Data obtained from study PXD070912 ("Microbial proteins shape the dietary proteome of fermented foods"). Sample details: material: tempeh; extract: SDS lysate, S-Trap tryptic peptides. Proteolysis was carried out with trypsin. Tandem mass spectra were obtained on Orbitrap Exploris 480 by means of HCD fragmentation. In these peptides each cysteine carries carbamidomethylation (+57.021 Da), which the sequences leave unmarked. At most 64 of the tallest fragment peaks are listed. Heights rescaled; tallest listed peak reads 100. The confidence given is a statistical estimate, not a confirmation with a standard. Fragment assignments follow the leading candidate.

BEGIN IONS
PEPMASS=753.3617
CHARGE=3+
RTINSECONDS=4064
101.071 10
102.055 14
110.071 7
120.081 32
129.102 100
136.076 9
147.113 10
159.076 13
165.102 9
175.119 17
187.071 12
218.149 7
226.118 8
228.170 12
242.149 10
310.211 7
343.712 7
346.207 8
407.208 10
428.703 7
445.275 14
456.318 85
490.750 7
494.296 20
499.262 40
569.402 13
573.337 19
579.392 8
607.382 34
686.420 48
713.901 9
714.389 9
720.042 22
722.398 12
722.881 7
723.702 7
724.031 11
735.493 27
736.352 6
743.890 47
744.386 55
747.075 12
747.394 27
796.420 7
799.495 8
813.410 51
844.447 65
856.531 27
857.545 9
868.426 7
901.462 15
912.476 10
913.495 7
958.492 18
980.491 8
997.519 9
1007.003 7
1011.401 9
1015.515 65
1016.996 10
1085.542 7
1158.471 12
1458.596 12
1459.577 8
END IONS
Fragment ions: 147.11 y1 | 218.15 y2 | 346.21 y3 | 445.28 y4 | 573.34 y5 | 686.42 y6 | 343.71 y6++ | 799.50 y7 | 856.53 y8 | 187.07 b2 | 1011.40 b9 | 1158.47 b10 | 1458.60 b13 | 129.10 y1-H2O | 159.08 a2 | 101.07 immonium Q | 102.06 immonium E | 110.07 immonium H | 120.08 immonium F
Best hit: DATEVNHEDFNEGIIQVQAK selected as M+1 - 85%; else anything else - 15%
Modified residues: none; Formula: C96H149N27O36; Explained intensity: 30%; Bond coverage: 11 of 19; Precursor neutral mass: 2257.063 Da (M+1 peak)